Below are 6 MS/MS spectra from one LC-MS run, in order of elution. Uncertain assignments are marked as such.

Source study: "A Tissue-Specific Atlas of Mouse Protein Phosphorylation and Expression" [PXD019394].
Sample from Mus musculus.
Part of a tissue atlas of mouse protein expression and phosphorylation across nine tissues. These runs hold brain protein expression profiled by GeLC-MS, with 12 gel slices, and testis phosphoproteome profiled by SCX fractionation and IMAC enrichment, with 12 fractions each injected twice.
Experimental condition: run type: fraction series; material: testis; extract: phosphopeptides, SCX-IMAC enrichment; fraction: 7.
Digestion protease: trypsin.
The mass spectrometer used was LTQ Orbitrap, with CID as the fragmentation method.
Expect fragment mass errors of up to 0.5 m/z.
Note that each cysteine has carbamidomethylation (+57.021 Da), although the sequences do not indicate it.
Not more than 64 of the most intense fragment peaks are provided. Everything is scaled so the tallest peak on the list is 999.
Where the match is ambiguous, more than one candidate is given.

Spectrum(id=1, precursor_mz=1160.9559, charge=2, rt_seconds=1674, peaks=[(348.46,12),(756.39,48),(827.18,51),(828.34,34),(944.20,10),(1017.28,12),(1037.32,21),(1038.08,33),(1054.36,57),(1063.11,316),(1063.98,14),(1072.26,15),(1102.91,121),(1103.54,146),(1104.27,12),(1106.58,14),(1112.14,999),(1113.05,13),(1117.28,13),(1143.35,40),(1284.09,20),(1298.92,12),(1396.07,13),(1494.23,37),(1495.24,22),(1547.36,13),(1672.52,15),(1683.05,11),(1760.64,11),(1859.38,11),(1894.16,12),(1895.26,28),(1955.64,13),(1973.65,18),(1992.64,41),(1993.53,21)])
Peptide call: TARPNSEAPLS[Phospho]GS[Phospho]EDADDSNK, probable, 90%
Modifications: phosphorylation on S11 and phosphorylation on S13 | Precursor mass error: +3.4 ppm | Cleavages seen: 6 of 20 | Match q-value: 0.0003
Assigned peaks: 756.39: b7 | 827.18: b8 | 828.34: b8 isotope | 1037.32: b10 | 1112.14: precursor-H3PO4²⁺ | 1284.09: y11 | 1494.23: y13 | 1495.24: y13 isotope | 1547.36: y14-H2O | 1672.52: b15 | 1760.64: b17-H3PO4 | 1895.26: y17 | 1992.64: y18 | 1993.53: y18 isotope

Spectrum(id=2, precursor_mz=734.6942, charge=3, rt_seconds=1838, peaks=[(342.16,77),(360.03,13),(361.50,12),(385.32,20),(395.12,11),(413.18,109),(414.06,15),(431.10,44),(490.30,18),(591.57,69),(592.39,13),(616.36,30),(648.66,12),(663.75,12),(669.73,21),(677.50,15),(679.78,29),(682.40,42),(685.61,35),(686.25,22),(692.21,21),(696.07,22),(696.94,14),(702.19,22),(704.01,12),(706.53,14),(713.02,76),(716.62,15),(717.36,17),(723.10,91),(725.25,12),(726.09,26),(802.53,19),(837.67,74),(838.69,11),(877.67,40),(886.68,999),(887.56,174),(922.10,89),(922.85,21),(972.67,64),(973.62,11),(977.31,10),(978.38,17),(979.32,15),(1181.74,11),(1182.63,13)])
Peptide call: [Acetyl]-SETAPAETAAPAPVEKS[Phospho]PAKK, probable, 90%
Modifications: acetylation on the N-terminus and phosphorylation on S17 | Precursor mass error: -0.4 ppm | Cleavages seen: 4 of 20
Assigned peaks: 342.16: b3-H2O | 413.18: b4-H2O | 414.06: b4-H2O isotope | 431.10: b4 | 591.57: y17³⁺ | 616.36: y11²⁺ | 702.19: precursor-H3PO4³⁺ | 837.67: y17-H3PO4²⁺ | 877.67: y17-H2O²⁺ | 886.68: y17²⁺ | 922.10: y18²⁺ | 972.67: y19²⁺

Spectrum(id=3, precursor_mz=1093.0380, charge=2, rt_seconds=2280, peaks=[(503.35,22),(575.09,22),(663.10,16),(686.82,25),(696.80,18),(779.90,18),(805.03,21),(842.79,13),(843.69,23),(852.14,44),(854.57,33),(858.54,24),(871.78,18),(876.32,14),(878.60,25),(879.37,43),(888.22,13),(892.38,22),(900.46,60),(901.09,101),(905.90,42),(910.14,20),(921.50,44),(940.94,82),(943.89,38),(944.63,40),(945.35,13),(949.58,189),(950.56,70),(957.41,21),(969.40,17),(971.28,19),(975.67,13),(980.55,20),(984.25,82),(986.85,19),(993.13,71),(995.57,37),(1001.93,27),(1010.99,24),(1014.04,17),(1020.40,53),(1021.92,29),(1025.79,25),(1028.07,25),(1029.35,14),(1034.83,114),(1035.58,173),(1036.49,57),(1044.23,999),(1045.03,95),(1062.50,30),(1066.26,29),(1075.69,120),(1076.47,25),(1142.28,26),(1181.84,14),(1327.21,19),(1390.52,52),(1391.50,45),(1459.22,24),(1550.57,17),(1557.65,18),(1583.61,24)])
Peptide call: TVSPGSVS[Phospho]PIHGQGQAVENLK, probable, 95%
Modifications: phosphorylation on S8 | Precursor mass error: +1.8 ppm | Cleavages seen: 7 of 20 | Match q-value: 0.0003
Assigned peaks: 503.35: y4 | 852.14: y17-H3PO4²⁺ | 858.54: y8 | 892.38: b9 | 900.46: y18-H3PO4²⁺ | 901.09: y17²⁺ | 940.94: y18-H2O²⁺ or y18-NH3²⁺ | 949.58: y18²⁺ | 984.25: y19-H2O²⁺ | 993.13: y19²⁺ | 1044.23: precursor-H3PO4²⁺ | 1583.61: b16

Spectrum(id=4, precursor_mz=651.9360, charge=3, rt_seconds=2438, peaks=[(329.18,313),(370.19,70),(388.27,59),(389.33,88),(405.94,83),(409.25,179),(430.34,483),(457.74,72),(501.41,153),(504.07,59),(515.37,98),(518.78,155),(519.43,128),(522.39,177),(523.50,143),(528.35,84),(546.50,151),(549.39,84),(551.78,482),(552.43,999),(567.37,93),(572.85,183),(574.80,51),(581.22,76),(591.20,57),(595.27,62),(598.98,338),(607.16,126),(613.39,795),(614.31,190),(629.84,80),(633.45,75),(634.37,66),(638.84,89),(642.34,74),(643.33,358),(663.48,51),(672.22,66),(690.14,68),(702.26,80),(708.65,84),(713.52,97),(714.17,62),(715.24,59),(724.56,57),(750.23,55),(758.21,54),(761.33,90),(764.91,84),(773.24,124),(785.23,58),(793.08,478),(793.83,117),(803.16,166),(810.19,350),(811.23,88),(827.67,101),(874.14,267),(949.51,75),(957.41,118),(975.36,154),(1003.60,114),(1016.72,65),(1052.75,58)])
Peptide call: DSS[Phospho]PYKCPECQISFR, probable, 85%; else DS[Phospho]SPYKCPECQISFR, outside chance, 15%
Modifications: phosphorylation on S3 | Precursor mass error: +3.3 ppm | Cleavages seen: 6 of 14 | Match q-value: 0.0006
Assigned peaks, assuming the first: 370.19: b3 | 405.94: y6²⁺ | 409.25: y3 | 518.78: y8²⁺ | 522.39: y4 | 572.85: b9²⁺ | 598.98: y9²⁺ | 633.45: y5-NH3 | 724.56: b12-H3PO4²⁺ | 758.21: b6 | 773.24: b12²⁺ | 793.08: y12²⁺ | 810.19: y6 | 811.23: y6 isotope | 827.67: y13-H3PO4²⁺

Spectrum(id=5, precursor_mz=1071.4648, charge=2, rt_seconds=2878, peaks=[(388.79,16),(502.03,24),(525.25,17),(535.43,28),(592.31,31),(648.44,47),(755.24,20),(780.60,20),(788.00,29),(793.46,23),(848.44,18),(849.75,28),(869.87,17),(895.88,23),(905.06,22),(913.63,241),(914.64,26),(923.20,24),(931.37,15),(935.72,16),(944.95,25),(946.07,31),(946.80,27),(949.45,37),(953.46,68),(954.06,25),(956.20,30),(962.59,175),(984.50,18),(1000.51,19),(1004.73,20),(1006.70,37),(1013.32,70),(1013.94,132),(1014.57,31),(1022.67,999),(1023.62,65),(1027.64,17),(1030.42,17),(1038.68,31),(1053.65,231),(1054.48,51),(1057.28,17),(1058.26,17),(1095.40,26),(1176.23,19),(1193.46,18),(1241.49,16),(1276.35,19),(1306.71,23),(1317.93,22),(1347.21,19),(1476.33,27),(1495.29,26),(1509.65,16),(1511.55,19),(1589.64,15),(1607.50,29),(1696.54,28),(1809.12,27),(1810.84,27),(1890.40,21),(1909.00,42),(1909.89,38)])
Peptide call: SMPTSQS[Phospho]HGSLTAELWDSK, outside chance, 35%; else SMPTSQSHGS[Phospho]LTAELWDSK, outside chance, 30%; else SMPTS[Phospho]QSHGSLTAELWDSK, outside chance, 10%; else SMPT[Phospho]SQSHGSLTAELWDSK, outside chance, 5%
Assigned peaks, assuming the first: 535.43: y4 | 648.44: y5 | 905.06: y16-H2O²⁺ | 913.63: y17-H3PO4²⁺ | 962.59: y17²⁺ | 1022.67: precursor-H3PO4²⁺ | 1095.40: b11-H3PO4 | 1193.46: b11 | 1509.65: b15-H3PO4 | 1810.84: b17-H3PO4 | 1909.00: b17 | 1909.89: b17 isotope

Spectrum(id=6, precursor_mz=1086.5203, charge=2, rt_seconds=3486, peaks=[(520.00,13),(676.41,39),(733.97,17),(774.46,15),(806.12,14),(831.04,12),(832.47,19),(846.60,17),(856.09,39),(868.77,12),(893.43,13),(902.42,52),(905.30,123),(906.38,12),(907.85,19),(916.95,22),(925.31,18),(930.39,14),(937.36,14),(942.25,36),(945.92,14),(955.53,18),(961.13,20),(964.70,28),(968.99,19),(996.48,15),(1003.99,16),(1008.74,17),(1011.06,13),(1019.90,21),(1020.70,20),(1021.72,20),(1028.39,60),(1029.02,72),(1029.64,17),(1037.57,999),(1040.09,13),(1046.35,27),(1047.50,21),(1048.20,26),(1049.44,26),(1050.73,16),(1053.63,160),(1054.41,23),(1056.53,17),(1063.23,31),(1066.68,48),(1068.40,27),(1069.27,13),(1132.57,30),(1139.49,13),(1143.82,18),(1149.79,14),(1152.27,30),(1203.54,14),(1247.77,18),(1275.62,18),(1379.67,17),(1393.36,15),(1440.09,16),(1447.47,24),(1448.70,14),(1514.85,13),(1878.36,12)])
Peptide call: S[Phospho]NSGRELTDEEILASVMIK, favoured, 70%; else SNS[Phospho]GRELTDEEILASVMIK, outside chance, 15%
Assigned peaks, assuming the first: 902.42: y16²⁺ | 942.25: b9-H3PO4 | 964.70: b18-H3PO4²⁺ | 1037.57: precursor-H3PO4²⁺ | 1132.57: y10 | 1152.27: b10-NH3